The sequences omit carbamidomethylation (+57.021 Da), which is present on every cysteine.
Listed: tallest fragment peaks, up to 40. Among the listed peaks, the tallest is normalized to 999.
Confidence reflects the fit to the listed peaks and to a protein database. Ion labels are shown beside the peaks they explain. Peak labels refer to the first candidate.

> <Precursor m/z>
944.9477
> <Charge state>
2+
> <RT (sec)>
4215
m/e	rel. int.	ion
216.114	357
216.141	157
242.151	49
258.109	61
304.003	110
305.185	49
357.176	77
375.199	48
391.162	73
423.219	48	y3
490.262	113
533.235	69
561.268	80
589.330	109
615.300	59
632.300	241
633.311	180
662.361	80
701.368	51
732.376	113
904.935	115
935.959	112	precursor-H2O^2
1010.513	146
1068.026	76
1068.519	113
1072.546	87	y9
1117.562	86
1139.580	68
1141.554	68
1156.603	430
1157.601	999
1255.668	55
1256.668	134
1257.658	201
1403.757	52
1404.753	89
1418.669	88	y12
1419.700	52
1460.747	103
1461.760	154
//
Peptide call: EGGGGISCVLQDGHVFEK
Estimated probability: 0.60
Lower-ranked matches: none found
Neutral mass: 1887.881 Da
Likely also present: AAVDAGFVPNDLQVGQTGK, 2+, precursor 943.99. Ions: b3 242.15, b4 357.18, y5 490.26, y6 589.33, b7 632.30, y11 1156.60, y12 1255.67

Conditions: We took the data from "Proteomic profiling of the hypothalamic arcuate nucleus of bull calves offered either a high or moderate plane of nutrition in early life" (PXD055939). The sample analysed here came from Bos taurus. Tissue homogenised with beads, protein extracted and digested with the PreOmics iST kit; peptides in 3% acetonitrile/0.1% formic acid analysed by label-free nanoLC-MS/MS on an M-Class UPLC coupled to a Q Exactive HF-X; MaxQuant/Andromeda search. Sample details: material: hypothalamic arcuate nucleus. Proteolysis was carried out with trypsin. Fragmentation type: HCD.